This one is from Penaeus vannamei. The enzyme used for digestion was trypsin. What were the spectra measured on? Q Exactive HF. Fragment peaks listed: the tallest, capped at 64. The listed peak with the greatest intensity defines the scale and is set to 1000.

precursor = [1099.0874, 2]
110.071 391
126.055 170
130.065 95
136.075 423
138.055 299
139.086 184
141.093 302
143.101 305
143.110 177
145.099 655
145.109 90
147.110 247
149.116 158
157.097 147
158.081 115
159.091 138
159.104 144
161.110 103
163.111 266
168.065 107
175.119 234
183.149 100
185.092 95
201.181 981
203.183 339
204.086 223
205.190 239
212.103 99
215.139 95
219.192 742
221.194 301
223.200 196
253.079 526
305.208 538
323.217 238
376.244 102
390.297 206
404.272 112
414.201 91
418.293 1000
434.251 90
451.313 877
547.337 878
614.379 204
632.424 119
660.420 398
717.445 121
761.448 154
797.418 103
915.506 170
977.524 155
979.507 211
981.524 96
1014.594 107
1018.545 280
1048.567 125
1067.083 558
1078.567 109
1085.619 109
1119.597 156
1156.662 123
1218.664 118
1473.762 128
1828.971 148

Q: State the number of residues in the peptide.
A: Residue count: 14.

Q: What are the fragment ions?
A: b1 418.293; b2 547.337; y1 451.313; parent-CH4SO++ 1067.083; Imm-Y 136.075; b3 660.420; b6 979.507; a1 390.297; y2 614.379; b6-CH4SO 915.506; y7 1119.597; y5 977.524; y3 761.448; y6 1048.567; b4 717.445; a3 632.424; y8 1218.664; b7 1078.567

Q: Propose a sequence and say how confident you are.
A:
- [+304.2054]-IEIGM[+15.9949]DVAASEFYK[+304.2054]	secure